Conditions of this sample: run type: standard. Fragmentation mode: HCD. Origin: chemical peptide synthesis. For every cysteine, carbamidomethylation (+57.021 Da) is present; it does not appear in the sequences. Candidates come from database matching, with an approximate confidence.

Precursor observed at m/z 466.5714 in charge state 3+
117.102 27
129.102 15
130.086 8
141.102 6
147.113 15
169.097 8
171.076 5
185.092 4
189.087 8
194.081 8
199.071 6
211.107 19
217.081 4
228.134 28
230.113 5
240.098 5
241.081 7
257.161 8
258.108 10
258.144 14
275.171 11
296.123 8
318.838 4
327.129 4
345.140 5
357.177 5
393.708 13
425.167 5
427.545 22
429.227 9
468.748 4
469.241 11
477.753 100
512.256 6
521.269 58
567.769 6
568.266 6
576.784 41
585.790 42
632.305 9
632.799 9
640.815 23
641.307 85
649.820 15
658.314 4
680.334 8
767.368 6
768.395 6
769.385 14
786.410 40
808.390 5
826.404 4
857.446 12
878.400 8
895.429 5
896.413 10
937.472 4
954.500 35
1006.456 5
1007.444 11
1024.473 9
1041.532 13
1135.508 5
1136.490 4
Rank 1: VQESPAPREEQK (99%)
Modifications: none; Formula: C58H96N18O22; Precursor error: -1.6 ppm; Intensity explained: 79%; Bonds covered: 8 of 11; Order not shown by the fragments: P7-E10
Fragment matches: y8 2+ at 477.753, y11-NH3 2+ at 641.307, y9 2+ at 521.269, y10 2+ at 585.790, y10-H2O 2+ at 576.784, y6 at 786.410, y8 at 954.500, b2 at 228.134, y11-H2O 2+ at 640.815, b2-NH3 at 211.107, y1 at 147.113, y1-H2O at 129.102, y11 2+ at 649.820, y2-NH3 at 258.144, y6-NH3 at 769.385, y6 2+ at 393.708, y9 at 1041.532, y7 at 857.446, y8-NH3 2+ at 469.241, y2 at 275.171, internal-QE at 258.108, y7 2+ at 429.227, y2-H2O at 257.161, internal-ES-CO at 189.087, internal-PAPREE at 680.334, internal-PA at 169.097, y1-NH3 at 130.086, internal-ES-H2O at 199.071, y6-H2O at 768.395, internal-PA-CO at 141.102, internal-QE-CO at 230.113, internal-QES at 345.140, b3 at 357.177, internal-QE-H2O at 240.098, y8-H2O 2+ at 468.748, internal-ES at 217.081, internal-QES-H2O at 327.129, y8-NH3 at 937.472, internal-SP at 185.092